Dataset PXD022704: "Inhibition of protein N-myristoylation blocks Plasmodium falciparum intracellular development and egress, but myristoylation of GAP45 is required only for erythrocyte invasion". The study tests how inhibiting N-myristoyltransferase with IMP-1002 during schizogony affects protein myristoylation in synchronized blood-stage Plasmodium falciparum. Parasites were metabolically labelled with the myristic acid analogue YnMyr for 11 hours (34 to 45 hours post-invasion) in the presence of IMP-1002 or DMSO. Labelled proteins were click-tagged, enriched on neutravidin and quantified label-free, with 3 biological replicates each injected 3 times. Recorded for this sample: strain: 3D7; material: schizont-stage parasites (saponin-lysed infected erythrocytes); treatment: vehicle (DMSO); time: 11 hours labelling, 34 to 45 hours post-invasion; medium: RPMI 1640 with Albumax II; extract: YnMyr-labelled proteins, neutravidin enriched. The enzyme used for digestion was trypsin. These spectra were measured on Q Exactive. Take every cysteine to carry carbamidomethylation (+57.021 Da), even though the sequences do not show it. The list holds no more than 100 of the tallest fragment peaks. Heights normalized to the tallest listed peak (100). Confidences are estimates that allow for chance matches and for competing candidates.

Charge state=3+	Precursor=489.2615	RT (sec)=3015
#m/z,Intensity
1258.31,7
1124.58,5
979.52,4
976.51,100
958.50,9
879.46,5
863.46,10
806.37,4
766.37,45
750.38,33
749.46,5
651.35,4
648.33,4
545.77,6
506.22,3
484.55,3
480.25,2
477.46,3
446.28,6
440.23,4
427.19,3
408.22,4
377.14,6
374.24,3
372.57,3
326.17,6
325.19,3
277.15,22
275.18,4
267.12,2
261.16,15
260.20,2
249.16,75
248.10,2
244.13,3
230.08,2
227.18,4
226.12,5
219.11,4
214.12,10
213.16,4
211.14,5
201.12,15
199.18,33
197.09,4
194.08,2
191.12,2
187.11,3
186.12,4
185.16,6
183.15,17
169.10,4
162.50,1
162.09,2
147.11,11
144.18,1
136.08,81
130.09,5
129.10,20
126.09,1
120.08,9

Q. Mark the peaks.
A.
- y1, 147.11
- y2, 261.16
- y3, 408.22
- y5, 651.35
- y5²⁺, 326.17
- y6, 766.37
- y7, 879.46
- y7²⁺, 440.23
- y8, 976.51
- y9²⁺, 545.77
- b2, 277.15
- y1-H2O, 129.10
- y1-NH3, 130.09
- y2-NH3, 244.13
- y8-H2O, 958.50
- a2, 249.16
- internal PL-CO, 183.15
- internal LV-CO, 185.16
- internal VN-CO, 186.12
- internal PL, 211.14
- internal LV, 213.16
- internal VN, 214.12
- internal NPL, 325.19
- internal N(+0.98)DKF, 506.22
- Y immonium, 136.08

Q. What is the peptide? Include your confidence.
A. YLVNPLN(+0.98)DKFNK
ID confidence: 0.99

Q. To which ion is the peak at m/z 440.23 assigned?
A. Peak m/z 440.23 -> y7²⁺: the last 7 residues (LNDKFNK), charge 2+.

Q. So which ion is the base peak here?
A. m/z 976.51 is y8: the last 8 residues (PLNDKFNK), charge 1+.

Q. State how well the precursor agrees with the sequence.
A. The error is +0.9 ppm, given a calculated m/z of 489.2610.